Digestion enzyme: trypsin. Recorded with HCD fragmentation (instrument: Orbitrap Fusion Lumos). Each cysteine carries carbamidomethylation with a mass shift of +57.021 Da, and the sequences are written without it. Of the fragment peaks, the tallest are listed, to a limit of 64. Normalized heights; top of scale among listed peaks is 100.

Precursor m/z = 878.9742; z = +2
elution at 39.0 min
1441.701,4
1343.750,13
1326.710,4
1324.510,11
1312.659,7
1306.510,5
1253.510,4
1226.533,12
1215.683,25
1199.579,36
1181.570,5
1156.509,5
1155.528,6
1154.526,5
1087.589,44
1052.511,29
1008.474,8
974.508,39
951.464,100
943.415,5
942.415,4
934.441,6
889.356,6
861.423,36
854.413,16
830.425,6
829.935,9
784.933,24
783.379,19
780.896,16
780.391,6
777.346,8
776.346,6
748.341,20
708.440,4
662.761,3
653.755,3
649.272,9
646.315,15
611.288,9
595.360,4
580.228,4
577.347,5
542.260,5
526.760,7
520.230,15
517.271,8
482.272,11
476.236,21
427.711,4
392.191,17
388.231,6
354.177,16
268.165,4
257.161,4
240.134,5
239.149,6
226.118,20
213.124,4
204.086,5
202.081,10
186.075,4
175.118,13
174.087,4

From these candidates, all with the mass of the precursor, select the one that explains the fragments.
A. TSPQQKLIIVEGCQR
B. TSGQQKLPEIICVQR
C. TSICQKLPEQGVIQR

A
Tally of matched b and y ions: 11 for A, 2 for B and 2 for C.

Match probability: 0.99
Peak assignments:
- 175.118: y1
- 354.177: int PQQ
- 482.272: int PQQK
- 520.230: y4
- 542.260: b5
- 595.360: int PQQKL
- 649.272: y5
- 708.440: int PQQKLI
- 748.341: y6
- 784.933: y13^2
- 861.423: y7
- 974.508: y8
- 1087.589: y9
- 1215.683: y10
- 1326.710: y11-NH3
- 1343.750: y11